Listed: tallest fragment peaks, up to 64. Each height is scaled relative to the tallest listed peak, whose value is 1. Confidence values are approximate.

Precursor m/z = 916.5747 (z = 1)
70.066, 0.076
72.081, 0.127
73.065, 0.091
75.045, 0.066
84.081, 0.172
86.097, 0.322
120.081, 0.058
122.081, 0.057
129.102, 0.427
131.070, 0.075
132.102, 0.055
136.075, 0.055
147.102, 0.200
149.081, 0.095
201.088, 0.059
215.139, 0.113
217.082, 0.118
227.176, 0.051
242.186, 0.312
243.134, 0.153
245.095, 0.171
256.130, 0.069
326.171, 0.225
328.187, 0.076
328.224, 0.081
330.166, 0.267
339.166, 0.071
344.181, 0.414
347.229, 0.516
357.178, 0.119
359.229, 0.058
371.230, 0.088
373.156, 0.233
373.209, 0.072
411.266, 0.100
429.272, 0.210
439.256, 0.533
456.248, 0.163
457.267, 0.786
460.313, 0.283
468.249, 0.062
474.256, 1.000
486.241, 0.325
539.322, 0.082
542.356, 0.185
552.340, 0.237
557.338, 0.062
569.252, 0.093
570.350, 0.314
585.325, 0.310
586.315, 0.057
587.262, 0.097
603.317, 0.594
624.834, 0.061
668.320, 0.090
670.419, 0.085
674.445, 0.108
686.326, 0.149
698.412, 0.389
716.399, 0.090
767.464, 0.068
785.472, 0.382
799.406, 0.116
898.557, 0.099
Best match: LETIIKSL, 98%
Modified residues: none
Formula: C42H77N9O13
Theoretical neutral mass: 915.5641 Da
Cleavages seen: 5 of 7
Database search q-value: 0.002
Protein match: Epidermal growth factor receptor substrate 15-like 1 (EPS15L1, Q9UBC2)
Location: 526-533
Precursor neutral mass: 915.567 Da
Order not shown by the fragments: L1-E2, K6-S7
Fragment assignments: 84.081 = immonium K-NH3, 86.097 = immonium L/I, 132.102 = y1, 215.139 = a2, 243.134 = b2, 328.224 = internal-TII, 344.181 = b3, 347.229 = y3, 429.272 = a4, 439.256 = b4-H2O, 457.267 = b4, 460.313 = y4, 542.356 = a5, 552.340 = b5-H2O, 570.350 = b5, 674.445 = y6, 767.464 = b7-H2O, 785.472 = b7, 898.557 = precursor-H2O

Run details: Taxon: Homo sapiens. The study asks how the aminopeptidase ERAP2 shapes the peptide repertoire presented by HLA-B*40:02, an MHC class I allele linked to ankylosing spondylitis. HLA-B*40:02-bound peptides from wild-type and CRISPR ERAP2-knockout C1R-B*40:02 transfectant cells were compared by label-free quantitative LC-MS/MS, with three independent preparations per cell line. Recorded for this sample: strain: HMy2.C1R transfected with HLA-B*40:02; material: B lymphoblastoid cells; extract: HLA class I-bound peptides (W6/32 immunoaffinity, acid elution). Prep note: protease digestion skipped. The fragmentation method was HCD, and the measurements were made on Q Exactive.